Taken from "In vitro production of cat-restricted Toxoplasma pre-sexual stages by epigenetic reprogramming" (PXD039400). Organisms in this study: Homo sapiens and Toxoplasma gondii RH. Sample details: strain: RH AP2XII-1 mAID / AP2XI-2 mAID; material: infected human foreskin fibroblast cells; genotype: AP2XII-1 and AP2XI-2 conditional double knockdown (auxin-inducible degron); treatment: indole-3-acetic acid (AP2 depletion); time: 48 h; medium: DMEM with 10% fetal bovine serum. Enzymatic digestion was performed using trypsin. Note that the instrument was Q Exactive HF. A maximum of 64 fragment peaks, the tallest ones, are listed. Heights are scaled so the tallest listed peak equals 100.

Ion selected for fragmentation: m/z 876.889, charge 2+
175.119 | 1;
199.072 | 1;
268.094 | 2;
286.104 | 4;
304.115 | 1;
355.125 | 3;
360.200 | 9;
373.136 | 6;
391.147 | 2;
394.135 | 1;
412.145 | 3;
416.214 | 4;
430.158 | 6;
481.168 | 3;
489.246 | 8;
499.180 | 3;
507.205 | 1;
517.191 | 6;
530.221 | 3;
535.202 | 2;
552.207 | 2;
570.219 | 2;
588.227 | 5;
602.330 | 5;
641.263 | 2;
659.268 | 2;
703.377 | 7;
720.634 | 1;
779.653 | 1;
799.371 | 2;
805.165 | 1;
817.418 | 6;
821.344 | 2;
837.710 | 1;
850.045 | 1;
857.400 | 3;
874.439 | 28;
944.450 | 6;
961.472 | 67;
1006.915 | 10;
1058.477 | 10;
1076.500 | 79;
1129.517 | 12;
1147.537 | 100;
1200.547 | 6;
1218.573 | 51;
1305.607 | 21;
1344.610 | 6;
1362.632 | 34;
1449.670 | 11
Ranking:
- (ac)-SSSSGSAADSGNTLEGQR (confidence 99%)
Modifications: acetylation on the N-terminus | Explained intensity: 88% | Bond coverage: 14 of 17 | From protein: Heat shock protein 28 (BN1205_033900, B9PSE4) | Residues: 2-19 | Taxon: Toxoplasma gondii | Precursor neutral mass: 1751.763 Da | Residues the ladder does not order: S1-S3, G16-Q17
Labelled peaks:
175.119 | 1 y1;
199.072 | 1 b2-H2O;
268.094 | 2 ?;
286.104 | 4 b3-H2O;
304.115 | 1 b3;
355.125 | 3 ?;
360.200 | 9 y3;
373.136 | 6 b4-H2O;
391.147 | 2 b4;
394.135 | 1 ?;
412.145 | 3 ?;
416.214 | 4 ?;
430.158 | 6 b5-H2O;
481.168 | 3 ?;
489.246 | 8 y4;
499.180 | 3 ?;
507.205 | 1 a6;
517.191 | 6 b6-H2O;
530.221 | 3 ?;
535.202 | 2 b6;
552.207 | 2 ?;
570.219 | 2 ?;
588.227 | 5 b7-H2O;
602.330 | 5 y5;
641.263 | 2 ?;
659.268 | 2 b8-H2O;
703.377 | 7 y6;
720.634 | 1 ?;
779.653 | 1 ?;
799.371 | 2 ?;
805.165 | 1 ?;
817.418 | 6 y7;
821.344 | 2 ?;
837.710 | 1 ?;
850.045 | 1 ?;
857.400 | 3 ?;
874.439 | 28 y8;
944.450 | 6 y9-NH3;
961.472 | 67 y9;
1006.915 | 10 ?;
1058.477 | 10 ?;
1076.500 | 79 y10;
1129.517 | 12 y11-H2O;
1147.537 | 100 y11;
1200.547 | 6 ?;
1218.573 | 51 y12;
1305.607 | 21 y13;
1344.610 | 6 y14-H2O;
1362.632 | 34 y14;
1449.670 | 11 y15